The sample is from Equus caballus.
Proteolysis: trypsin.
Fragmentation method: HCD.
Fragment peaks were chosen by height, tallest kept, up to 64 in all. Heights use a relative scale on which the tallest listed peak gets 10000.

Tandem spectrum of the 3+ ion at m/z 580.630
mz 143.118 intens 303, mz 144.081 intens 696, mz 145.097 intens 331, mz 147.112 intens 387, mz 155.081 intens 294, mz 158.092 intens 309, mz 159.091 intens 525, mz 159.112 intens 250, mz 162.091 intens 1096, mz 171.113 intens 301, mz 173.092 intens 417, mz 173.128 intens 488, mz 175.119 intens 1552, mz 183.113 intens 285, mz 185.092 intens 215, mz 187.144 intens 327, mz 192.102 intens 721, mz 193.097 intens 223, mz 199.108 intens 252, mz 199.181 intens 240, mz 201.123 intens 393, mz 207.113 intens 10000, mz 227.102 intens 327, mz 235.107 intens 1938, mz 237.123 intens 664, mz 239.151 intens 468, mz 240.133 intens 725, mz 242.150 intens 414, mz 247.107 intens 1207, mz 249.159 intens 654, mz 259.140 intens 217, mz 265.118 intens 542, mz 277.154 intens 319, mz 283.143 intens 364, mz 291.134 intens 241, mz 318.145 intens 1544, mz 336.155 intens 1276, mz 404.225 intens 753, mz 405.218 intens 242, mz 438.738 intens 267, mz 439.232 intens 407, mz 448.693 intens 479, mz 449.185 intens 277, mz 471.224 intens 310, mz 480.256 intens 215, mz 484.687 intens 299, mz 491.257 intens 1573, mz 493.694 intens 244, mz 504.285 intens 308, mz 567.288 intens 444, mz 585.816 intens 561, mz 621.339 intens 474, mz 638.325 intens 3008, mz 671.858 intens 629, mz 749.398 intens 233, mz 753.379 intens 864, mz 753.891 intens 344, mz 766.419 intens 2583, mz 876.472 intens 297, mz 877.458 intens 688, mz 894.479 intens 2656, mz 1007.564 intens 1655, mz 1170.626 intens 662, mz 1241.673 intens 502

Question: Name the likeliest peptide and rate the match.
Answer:
#1 SFYTAYLQKFSGATR	99%

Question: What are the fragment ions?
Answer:
145.097: int TA-28
155.081: int TA-18
158.092: y1-17
173.092: int TA
175.119: y1
207.113: a2
235.107: b2
237.123: int YT-28
242.150: int LQ
247.107: int YT-18
249.159: int YL-28
259.140: y2-17
265.118: int YT
277.154: int YL
318.145: int YTA-18
336.155: int YTA
404.225: y4
438.738: y8-18^2
439.232: y8-17^2
491.257: y5
504.285: y9^2
585.816: y10^2
621.339: y11^2
638.325: y6
671.858: y12^2
749.398: y7-17
766.419: y7
876.472: y8-18
877.458: y8-17
894.479: y8
1007.564: y9
1170.626: y10
1241.673: y11

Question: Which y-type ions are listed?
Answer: y1, y4, y5, y6, y7, y8, y9, y10, y11 and y12.

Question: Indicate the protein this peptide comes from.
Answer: Sulfhydryl oxidase (QSOX1, A0A9L0S1K0), residues 265 to 279.